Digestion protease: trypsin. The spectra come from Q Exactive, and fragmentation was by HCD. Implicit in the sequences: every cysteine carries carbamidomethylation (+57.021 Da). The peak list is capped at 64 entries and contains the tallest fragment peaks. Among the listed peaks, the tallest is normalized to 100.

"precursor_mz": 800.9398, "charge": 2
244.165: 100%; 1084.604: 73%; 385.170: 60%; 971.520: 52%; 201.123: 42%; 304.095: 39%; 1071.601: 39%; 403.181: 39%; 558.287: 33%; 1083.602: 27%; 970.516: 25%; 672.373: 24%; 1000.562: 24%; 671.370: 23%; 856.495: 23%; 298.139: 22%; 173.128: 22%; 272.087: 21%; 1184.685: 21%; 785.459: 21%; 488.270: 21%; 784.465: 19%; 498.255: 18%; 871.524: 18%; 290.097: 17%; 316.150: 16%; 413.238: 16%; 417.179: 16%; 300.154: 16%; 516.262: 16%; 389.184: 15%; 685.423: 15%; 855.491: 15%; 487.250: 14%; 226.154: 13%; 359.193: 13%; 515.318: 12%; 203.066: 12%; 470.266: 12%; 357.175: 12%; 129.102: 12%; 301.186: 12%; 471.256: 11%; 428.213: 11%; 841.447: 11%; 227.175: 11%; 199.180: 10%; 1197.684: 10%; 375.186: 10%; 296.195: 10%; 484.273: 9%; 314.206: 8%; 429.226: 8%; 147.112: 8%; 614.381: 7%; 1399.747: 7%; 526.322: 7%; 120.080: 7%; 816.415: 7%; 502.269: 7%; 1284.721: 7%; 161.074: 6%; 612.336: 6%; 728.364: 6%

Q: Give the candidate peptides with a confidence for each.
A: GMDILAESVAVTLGPK (confidence 90%)

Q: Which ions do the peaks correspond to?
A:
| m/z | ion |
|---|---|
| 244.17 | y2 |
| 304.10 | b3 |
| 1071.60 | y11 |
| 1000.56 | y10 |
| 298.14 | ESV-H2O internal |
| 1184.69 | y12 |
| 871.52 | y9 |
| 316.15 | ESV internal |
| 413.24 | DILA internal |
| 417.18 | b4 |
| 389.18 | a4 |
| 685.42 | y7 |
| 226.15 | y2-H2O |
| 515.32 | y5 |
| 129.10 | y1-H2O |
| 301.19 | y3 |
| 296.20 | VTL-H2O internal |
| 314.21 | VTL internal |
| 147.11 | y1 |
| 614.38 | y6 |
| 161.07 | a2 |

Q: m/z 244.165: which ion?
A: The peak at m/z 244.165 is the ion y2, which here means the last 2 residues (PK), charge 1+.